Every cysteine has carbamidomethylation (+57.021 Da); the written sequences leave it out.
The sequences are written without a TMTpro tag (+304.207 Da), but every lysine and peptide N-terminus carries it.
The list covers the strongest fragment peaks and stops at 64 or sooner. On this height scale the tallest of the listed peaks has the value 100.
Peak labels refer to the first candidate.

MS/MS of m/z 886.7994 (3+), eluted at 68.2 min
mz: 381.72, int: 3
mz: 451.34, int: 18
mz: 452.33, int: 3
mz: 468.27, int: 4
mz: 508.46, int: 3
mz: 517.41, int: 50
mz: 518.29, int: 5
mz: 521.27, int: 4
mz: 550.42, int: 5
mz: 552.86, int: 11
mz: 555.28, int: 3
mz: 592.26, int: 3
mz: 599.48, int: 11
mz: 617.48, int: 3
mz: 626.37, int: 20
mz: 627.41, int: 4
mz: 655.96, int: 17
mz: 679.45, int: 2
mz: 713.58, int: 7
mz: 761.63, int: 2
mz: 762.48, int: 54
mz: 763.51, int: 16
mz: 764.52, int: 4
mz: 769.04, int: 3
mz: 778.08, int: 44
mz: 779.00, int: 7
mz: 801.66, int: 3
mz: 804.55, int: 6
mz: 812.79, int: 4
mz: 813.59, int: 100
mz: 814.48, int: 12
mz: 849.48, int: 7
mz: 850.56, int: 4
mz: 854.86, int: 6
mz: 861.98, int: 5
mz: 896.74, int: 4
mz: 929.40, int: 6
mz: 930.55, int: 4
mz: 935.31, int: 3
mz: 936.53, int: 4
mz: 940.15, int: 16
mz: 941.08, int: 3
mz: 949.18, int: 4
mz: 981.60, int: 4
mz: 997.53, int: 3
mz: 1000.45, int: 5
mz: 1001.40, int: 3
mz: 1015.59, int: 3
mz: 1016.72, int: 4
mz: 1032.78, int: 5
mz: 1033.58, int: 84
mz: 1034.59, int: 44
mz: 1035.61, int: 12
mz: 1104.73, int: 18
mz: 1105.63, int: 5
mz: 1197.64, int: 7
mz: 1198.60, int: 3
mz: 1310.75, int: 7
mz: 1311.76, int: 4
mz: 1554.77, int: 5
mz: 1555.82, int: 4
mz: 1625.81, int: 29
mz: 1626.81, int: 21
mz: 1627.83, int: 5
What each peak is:
381.72: y4++
451.34: y1
452.33: y1 isotope
468.27: b1
517.41: y7++
550.42: y2
552.86: y8++
555.28: b2
599.48: b8++
617.48: y9++
626.37: b3
627.41: b3 isotope
655.96: b9++
713.58: b10++
762.48: y4
763.51: y4 isotope
769.04: b11-H2O++
778.08: b11++
813.59: b12++
849.48: y5
850.56: y5 isotope
861.98: b13++
936.53: y6
940.15: b15-H2O++
949.18: b15++
997.53: b16++
1015.59: y7-H2O
1033.58: y7
1104.73: y8 or b18++
1197.64: b8
1198.60: b8 isotope
1310.75: b9
1311.76: b9 isotope
1554.77: b11
1555.82: b11 isotope
1625.81: b12
1626.81: b12 isotope
Peptide call: YSAPPDVYLDEAPSSPDVK, probability 0.99
Modified residues: only the fixed ones
Elemental formula: C108[13C]14H186N22[15N]4O39
Theoretical neutral mass: 2657.3722 Da
Mass error: +1.6 ppm
Measured neutral mass: 2657.376 Da
Residues whose order the peaks leave open: P4-Y8

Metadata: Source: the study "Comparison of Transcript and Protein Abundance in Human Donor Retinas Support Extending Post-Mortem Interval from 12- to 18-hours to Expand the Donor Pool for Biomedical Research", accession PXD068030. The sample derives from Homo sapiens. Experimental condition: material: retina (macular punch inferior to fovea); mixed in multiplex: post-mortem interval 12 h and 18 h, 7 donors; fraction: high pH fraction 21% acetonitrile. Enzymatic digestion was performed using trypsin. Instrument: Orbitrap Eclipse (fragmentation by CID). Fragment m/z values are accurate only to about 0.5.